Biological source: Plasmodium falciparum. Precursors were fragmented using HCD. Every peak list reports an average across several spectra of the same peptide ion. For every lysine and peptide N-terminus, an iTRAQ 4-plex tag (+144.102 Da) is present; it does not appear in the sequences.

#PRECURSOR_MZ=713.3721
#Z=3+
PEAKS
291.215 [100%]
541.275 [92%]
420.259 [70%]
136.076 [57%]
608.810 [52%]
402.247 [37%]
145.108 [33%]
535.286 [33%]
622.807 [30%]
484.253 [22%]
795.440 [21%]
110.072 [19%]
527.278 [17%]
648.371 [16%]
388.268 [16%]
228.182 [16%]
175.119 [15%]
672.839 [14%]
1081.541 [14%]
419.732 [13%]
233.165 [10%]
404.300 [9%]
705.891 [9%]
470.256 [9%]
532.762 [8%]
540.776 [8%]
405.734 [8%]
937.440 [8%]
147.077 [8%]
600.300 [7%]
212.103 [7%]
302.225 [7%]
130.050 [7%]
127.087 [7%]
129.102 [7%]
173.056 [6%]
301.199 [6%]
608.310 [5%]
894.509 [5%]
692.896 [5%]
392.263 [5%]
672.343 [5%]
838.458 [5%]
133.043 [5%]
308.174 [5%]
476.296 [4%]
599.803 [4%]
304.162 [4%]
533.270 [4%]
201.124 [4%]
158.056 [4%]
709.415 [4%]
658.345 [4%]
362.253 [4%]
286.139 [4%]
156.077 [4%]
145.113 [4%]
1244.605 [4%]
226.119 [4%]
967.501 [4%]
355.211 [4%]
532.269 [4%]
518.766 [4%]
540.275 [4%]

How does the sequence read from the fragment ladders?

Charge 3+ and m/z 713.3721 put the neutral mass of the precursor at 2137.094 Da.

y ladder as read from the C-terminus, with water plus a proton (19.018) as the base:
y1 291.215: +272.197 = K(+144.10)
y2 420.259: +129.044 = E
y3 535.286: +115.027 = D
y4 648.371: +113.085 = L/I
y5 795.440: +147.069 = F
y6 894.509: +99.069 = V
Intact peptide (MH+) less the final y ion: 1243.59 = an unread stretch

The b-ion series, read from the N-terminus, with a start of 1.007 (one proton):
b1 308.174: +307.167 = Y with the terminal +144.10
b3 709.415: +401.241 = a gap (could be E + K(+144.10), in either order)
b4 838.458: +129.043 = E
b5 967.501: +129.043 = E
b6 1081.541: +114.040 = N
b7 1244.605: +163.064 = Y

Sequence with mass gaps: Y<401.241>EENYVFLDEK. Each L may be isoleucine.

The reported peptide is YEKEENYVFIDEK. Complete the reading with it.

401.241 Da is EK[iTRAQ4plex], whose residues add up to 401.240.
Peptide mass: 2137.094 Da (calculated).

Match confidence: 99%
Fragment annotation: {"136.076": "imm. Y", "145.108": "cleaved tag", "291.215": "y1", "308.174": "b1", "355.211": "b3++", "402.247": "y2-H2O", "419.732": "b4++", "420.259": "y2", "484.253": "b5++", "532.269": "b6-H2O++", "532.762": "b6-NH3++", "533.270": "b6-NH3++ 13C", "535.286": "y3", "541.275": "b6++", "622.807": "b7++", "648.371": "y4", "672.343": "b8++", "709.415": "b3", "795.440": "y5", "838.458": "b4", "894.509": "y6", "967.501": "b5", "1081.541": "b6", "1244.605": "b7"}